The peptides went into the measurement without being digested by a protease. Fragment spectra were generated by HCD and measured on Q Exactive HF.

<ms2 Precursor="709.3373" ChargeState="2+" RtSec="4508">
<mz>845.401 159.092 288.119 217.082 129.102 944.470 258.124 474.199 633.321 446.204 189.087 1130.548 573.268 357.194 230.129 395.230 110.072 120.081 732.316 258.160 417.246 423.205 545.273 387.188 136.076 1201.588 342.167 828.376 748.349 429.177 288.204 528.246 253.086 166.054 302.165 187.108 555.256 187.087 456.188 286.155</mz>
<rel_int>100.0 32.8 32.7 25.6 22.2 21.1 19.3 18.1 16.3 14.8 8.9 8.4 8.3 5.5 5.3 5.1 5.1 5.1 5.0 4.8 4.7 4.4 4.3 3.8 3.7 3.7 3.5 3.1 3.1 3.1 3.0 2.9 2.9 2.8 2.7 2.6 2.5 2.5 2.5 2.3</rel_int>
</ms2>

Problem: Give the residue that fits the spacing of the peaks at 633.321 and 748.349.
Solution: Gap 115.028: aspartate (D), residue mass 115.027.

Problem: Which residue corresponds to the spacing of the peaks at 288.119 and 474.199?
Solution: Gap: 186.080 | Match: tryptophan (W) | Residue mass: 186.079

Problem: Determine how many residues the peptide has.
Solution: 12 residues.

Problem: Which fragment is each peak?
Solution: 288.20 -> y2 +RL; 417.25 -> y3 +E; 633.32 -> y5 +SE; 748.35 -> y6 +D; 845.40 -> y7 +P; 423.21 -> y7^2+; 944.47 -> y8 +V; 1130.55 -> y9 +W; 1201.59 -> y10 +A; 217.08 -> b2 +SE; 288.12 -> b3 +A; 474.20 -> b4 +W; 573.27 -> b5 +V; 828.38 -> y7-17; 456.19 -> b4-18; 555.26 -> b5-18; 189.09 -> a2; 446.20 -> a4; 545.27 -> a5; 230.13 -> AW-28 internal; 258.12 -> AW internal; 258.16 -> WV-28 internal; 286.16 -> WV internal; 357.19 -> AWV internal; 159.09 -> Imm-W

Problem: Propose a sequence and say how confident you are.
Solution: SEAWVPDSEERL - very high, 99%